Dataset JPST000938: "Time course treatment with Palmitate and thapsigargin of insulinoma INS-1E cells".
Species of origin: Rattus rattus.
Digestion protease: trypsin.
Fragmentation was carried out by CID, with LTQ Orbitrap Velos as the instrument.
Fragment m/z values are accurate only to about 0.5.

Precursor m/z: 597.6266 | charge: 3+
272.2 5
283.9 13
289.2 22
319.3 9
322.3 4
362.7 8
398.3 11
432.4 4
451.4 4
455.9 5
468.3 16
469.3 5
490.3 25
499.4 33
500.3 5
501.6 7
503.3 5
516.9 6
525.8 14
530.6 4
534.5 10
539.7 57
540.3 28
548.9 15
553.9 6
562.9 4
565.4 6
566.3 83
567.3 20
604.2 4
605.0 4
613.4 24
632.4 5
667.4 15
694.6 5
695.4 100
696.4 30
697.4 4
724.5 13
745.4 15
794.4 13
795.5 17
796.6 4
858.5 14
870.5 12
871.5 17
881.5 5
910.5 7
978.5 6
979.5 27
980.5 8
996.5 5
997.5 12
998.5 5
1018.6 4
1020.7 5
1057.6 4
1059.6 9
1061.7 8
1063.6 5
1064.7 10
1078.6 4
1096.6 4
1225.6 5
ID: [iTRAQ8plex]-YAQGADSVEPM[Oxidation]FR
Certainty: very high, 99%
PTMs: an iTRAQ 8-plex tag on the N-terminus and oxidation on M11
Chemical formula: C71[13C]7H119N20[15N]O25S
Calculated mass: 1789.8612 Da
Explained intensity: 63%
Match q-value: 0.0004
Stretches of unproven order: A2-Q3, P10-M11, F12-R13
Annotated peaks:
272.2 5 unassigned
283.9 13 y4^2+
289.2 22 unassigned
319.3 9 unassigned
322.3 4 y2
362.7 8 b4^2+
398.3 11 unassigned
432.4 4 y7-18^2+
451.4 4 unassigned
455.9 5 b6^2+
468.3 16 b1
469.3 5 unassigned
490.3 25 unassigned
499.4 33 unassigned
500.3 5 unassigned
501.6 7 unassigned
503.3 5 unassigned
516.9 6 unassigned
525.8 14 unassigned
530.6 4 unassigned
534.5 10 y9^2+
539.7 57 b8-18^2+ or b12^3+
540.3 28 unassigned
548.9 15 b8^2+
553.9 6 y10-18^2+
562.9 4 y10^2+
565.4 6 unassigned
566.3 83 y4
567.3 20 y4 isotope
604.2 4 unassigned
605.0 4 unassigned
613.4 24 b9^2+
632.4 5 unassigned
667.4 15 b3
694.6 5 unassigned
695.4 100 y5
696.4 30 y5 isotope
697.4 4 unassigned
724.5 13 b4
745.4 15 unassigned
794.4 13 y6
795.5 17 b5
796.6 4 b5 isotope
858.5 14 unassigned
870.5 12 unassigned
871.5 17 unassigned
881.5 5 y7
910.5 7 b6
978.5 6 y8-18
979.5 27 b7-18 or y8-17
980.5 8 unassigned
996.5 5 y8
997.5 12 b7
998.5 5 b7 isotope
1018.6 4 unassigned
1020.7 5 unassigned
1057.6 4 unassigned
1059.6 9 unassigned
1061.7 8 unassigned
1063.6 5 unassigned
1064.7 10 unassigned
1078.6 4 b8-18
1096.6 4 b8
1225.6 5 b9